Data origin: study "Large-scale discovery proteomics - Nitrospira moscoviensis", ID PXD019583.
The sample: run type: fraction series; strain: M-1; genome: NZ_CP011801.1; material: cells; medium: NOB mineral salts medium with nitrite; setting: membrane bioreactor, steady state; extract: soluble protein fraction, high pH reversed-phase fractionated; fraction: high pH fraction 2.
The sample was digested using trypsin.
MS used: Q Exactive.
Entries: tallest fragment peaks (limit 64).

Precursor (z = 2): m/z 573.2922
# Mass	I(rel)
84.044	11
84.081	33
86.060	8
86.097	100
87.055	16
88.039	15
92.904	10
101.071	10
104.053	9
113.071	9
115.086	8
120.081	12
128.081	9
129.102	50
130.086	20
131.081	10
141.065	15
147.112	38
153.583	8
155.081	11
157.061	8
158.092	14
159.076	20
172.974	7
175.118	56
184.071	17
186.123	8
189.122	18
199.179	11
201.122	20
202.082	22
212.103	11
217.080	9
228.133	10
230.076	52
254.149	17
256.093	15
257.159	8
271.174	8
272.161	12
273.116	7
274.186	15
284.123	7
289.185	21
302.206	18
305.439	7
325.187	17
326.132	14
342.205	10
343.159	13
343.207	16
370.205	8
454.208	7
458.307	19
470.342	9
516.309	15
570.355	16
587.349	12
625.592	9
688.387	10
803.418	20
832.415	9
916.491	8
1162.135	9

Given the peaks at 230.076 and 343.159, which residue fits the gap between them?
Taking the difference yields 113.083, in agreement with leucine or isoleucine (L/I), residue mass 113.084.

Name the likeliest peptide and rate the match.
NDLDTAAGVAAK
Posterior probability: 99%

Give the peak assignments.
84.081	imm(K-17)
86.097	imm(L/I)
87.055	a1
88.039	imm(D)
129.102	y1-18
130.086	y1-17
147.112	y1
201.122	y2-17
202.082	a2
228.133	int. AGV
230.076	b2
271.174	y3-18
272.161	y3-17
289.185	y3
326.132	b3-17
343.159	b3
516.309	y6
587.349	y7
688.387	y8
803.418	y9
916.491	y10

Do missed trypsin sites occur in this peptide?
No.

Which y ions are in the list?
y1, y3, y6, y7, y8, y9 and y10.